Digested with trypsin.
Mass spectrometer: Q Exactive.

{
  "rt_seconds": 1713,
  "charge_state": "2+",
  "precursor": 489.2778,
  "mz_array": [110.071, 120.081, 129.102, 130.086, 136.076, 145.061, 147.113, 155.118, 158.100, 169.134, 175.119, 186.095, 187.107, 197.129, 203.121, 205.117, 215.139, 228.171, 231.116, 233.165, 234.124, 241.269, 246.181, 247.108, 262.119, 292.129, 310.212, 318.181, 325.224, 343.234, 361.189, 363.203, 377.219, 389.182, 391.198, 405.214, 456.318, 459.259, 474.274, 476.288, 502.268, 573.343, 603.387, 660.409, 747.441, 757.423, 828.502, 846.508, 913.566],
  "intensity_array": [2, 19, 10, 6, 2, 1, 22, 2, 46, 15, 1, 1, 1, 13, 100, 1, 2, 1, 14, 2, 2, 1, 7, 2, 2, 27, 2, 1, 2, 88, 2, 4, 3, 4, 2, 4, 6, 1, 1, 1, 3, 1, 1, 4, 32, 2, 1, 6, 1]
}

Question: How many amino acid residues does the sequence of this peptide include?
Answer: Its length is 9 residues.

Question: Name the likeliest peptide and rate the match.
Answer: MVSGFIPVK (confidence 99%)

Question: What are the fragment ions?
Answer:
120.081: immonium F
129.102: y1-18
130.086: y1-17
145.061: int. SG
147.113: y1
169.134: int. PV-28
187.107: int. VS
197.129: int. PV
203.121: a2
228.171: y2-18
231.116: b2
246.181: y2
292.129: int. SGF
310.212: int. IPV
318.181: int. GFI
325.224: y3-18
343.234: y3
391.198: int. VSGF
405.214: int. SGFI
456.318: y4
603.387: y5
660.409: y6
747.441: y7
828.502: y8-18
846.508: y8

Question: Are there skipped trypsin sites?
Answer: No missed sites.

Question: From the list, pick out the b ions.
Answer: b2.